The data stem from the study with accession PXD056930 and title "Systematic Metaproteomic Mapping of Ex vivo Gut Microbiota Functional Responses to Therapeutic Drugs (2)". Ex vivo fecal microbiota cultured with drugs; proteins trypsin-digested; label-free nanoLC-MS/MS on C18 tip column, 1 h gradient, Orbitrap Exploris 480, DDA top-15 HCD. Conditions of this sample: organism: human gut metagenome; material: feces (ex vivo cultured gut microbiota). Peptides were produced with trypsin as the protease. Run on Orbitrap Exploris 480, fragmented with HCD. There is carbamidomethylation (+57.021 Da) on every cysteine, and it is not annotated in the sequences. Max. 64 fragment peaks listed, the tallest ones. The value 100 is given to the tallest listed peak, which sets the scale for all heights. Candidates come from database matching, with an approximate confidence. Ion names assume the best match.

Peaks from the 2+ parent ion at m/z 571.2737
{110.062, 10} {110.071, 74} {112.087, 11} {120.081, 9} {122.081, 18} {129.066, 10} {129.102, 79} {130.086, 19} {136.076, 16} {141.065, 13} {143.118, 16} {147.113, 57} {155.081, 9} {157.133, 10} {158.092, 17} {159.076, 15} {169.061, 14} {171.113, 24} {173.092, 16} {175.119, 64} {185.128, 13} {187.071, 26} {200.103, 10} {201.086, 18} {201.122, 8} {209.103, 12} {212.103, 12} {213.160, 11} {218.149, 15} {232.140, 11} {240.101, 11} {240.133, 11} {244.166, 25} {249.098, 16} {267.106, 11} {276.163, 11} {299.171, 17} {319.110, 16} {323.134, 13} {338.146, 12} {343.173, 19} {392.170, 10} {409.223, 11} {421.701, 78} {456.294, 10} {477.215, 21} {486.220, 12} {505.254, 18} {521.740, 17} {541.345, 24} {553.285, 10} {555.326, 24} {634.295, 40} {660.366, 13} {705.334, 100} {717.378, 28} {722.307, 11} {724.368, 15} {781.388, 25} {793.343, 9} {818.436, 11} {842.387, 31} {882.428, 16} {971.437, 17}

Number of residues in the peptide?
A total of 10 residues.

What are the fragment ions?
175.119 -> y1+ +R, 232.140 -> y2+ +G, 392.170 -> y3+ +C, 505.254 -> y4+ +I, 634.295 -> y5+ +E, 705.334 -> y6+ +A, 842.387 -> y7+ +H, 421.701 -> y7++, 971.437 -> y8+ +E, 486.220 -> y8++, 521.740 -> y9++ +A, 171.113 -> b2+ +VA, 158.092 -> y1-NH3+, 477.215 -> y8-H2O++, 143.118 -> a2+, 173.092 -> AE-CO internal, 201.086 -> AE internal, 209.103 -> HA internal, 249.098 -> EH-H2O internal, 267.106 -> EH internal, 338.146 -> AEH internal, 110.071 -> immonium H, 112.087 -> immonium R-NH3

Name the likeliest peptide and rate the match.
  VAEHAEICGR (99%)

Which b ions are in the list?
b2.

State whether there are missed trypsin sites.
Missed sites: 0.

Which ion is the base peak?
m/z 705.334 is identified as y6+, representing the last 6 residues (AEICGR), charge 1+.

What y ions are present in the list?
y1, y2, y3, y4, y5, y6, y7, y8 and y9.